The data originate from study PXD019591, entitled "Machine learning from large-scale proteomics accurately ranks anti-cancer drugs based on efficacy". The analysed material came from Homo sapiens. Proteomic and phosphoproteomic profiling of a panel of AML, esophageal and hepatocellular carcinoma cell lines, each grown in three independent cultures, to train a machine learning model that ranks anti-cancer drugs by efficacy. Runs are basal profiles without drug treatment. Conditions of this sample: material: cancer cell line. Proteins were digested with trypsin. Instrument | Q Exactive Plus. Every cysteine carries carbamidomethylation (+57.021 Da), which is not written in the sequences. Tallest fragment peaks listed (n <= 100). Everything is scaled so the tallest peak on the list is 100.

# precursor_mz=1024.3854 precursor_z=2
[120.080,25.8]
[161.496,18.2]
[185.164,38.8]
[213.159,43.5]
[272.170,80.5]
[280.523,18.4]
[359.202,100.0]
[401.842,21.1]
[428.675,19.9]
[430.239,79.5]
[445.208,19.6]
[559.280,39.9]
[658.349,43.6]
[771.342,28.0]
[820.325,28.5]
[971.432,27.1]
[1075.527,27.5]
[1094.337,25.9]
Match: VLLGFS[Phospho]S[Phospho]DES[Phospho]DVEASPR - high, 85%
Elemental formula: C77H125N20O39P3; Calculated monoisotopic mass: 2046.7626 Da; Precursor mass error: -3.1 ppm; Intensity explained: 70%; Species: Homo sapiens; Observed mass: 2046.756 Da; Order taken from the database: V1-L2, L3-D11, P16-R17
Ions assigned: y3 359.202 | y2 272.170 | y4 430.239 | y6 658.349 | b2 213.159 | y5 559.280 | a2 185.164 | y9-H3PO4 971.432 | F immonium 120.080